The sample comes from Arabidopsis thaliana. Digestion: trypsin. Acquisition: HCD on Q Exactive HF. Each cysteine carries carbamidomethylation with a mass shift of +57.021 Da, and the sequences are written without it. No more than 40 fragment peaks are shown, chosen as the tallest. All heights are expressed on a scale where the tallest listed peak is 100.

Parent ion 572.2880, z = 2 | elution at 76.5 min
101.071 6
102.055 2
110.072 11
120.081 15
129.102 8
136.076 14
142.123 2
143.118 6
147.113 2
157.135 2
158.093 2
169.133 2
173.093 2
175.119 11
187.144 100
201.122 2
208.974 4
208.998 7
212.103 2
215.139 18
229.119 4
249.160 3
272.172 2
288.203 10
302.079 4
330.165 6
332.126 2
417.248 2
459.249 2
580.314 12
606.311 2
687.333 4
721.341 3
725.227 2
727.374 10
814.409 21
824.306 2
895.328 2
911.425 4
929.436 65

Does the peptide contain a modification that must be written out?
Negative.

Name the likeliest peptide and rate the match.
- TLDSFYELR: 99%

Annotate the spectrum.
| m/z | ion |
|---|---|
| 102.06 | immonium E |
| 120.08 | immonium F |
| 136.08 | immonium Y |
| 158.09 | y(1)-NH3 |
| 175.12 | y(1) |
| 187.14 | a(2) |
| 201.12 | internal-LD-CO |
| 215.14 | b(2) |
| 229.12 | internal-LD |
| 288.20 | y(2) |
| 330.17 | b(3) |
| 417.25 | y(3) |
| 580.31 | y(4) |
| 727.37 | y(5) |
| 814.41 | y(6) |
| 911.43 | y(7)-H2O |
| 929.44 | y(7) |

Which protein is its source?
CYP706A5 (At4g12310, A0A178UVW4), residues 152 to 160 (shared; other genes: 9).